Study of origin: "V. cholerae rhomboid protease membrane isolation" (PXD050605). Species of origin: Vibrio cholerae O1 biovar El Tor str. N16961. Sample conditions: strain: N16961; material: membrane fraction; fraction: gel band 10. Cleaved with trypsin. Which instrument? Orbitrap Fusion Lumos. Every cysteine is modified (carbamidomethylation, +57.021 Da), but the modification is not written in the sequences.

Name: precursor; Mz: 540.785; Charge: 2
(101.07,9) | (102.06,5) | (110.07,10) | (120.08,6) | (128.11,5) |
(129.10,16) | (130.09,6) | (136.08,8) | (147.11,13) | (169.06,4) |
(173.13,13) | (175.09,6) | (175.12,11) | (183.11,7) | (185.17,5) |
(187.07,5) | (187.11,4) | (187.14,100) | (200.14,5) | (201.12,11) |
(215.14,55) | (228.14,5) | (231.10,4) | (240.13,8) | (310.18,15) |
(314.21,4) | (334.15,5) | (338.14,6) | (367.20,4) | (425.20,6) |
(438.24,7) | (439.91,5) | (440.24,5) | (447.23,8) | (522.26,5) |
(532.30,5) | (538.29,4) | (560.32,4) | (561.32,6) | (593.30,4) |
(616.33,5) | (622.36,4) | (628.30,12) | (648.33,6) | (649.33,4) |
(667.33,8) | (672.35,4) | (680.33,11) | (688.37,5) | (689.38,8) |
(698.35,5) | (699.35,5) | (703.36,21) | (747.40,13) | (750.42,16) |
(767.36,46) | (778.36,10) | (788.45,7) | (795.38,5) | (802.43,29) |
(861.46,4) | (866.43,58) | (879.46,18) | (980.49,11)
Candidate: TLVSSAM[Oxidation]IDK
Probability correct: 99%
Other possibilities: none close
Modifications: oxidation on M7 | Molecular formula: C45H81N11O17S | Calculated monoisotopic mass: 1079.5533 Da | From protein: Phosphoglucomutase (VC_2095, Q9KQA5) | Species: Vibrio cholerae
Identified fragments: [(129.10, "y1-18"), (130.09, "y1-17"), (147.11, "y1"), (187.11, "int VS"), (187.14, "a2"), (215.14, "b2"), (314.21, "b3"), (522.26, "y4"), (593.30, "y5"), (616.33, "y6-64"), (680.33, "y6"), (703.36, "y7-64"), (767.36, "y7"), (802.43, "y8-64"), (866.43, "y8")]